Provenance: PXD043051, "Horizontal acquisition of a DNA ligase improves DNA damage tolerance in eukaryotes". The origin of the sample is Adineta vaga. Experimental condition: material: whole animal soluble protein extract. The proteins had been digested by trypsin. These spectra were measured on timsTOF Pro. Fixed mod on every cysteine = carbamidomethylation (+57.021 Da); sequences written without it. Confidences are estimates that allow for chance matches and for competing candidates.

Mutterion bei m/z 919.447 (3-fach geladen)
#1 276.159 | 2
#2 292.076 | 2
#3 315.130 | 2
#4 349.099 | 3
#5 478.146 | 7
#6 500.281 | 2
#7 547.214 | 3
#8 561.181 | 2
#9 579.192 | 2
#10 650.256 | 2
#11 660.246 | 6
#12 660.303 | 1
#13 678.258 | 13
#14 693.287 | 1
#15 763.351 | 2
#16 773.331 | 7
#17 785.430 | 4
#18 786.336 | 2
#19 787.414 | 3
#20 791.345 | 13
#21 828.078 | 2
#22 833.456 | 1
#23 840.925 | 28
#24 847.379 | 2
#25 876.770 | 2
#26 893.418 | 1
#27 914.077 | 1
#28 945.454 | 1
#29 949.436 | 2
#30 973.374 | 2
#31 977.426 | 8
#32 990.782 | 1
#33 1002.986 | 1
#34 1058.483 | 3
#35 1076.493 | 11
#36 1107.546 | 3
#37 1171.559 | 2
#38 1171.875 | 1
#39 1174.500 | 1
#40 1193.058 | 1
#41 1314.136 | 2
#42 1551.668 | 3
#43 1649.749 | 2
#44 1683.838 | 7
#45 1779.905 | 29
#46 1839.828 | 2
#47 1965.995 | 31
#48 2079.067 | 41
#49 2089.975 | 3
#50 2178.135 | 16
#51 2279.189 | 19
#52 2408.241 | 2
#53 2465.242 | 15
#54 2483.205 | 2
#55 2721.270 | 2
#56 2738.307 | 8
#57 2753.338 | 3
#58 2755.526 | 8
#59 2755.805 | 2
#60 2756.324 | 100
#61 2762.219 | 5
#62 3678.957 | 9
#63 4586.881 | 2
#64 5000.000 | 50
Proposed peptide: MCGETVLWVPGCDHAGIATQVVVEK
Est. probability: 90%
Alternative assignments: none found
Modifications: only the fixed ones | Theoretical neutral mass: 2755.3132 Da | Intensity explained: 70% | Backbone bonds with an ion: 9 of 24 | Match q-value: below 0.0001 | Order not shown by the fragments: M1-C2, P10-V23, E24-K25
Interpreted peaks:
276.16,y2
292.08,b2
349.10,b3
478.15,b4
561.18,b5-H2O
579.19,b5
660.25,b6-H2O
678.26,b6
763.35,a7
773.33,b7-H2O
785.43,y7-NH3
791.35,b7
840.93,y16²⁺
977.43,b8
1058.48,b9-H2O
1076.49,b9
1779.91,y17
1966.00,y18
2079.07,y19
2178.14,y20
2279.19,y21
2408.24,y22
2465.24,y23
2756.32,p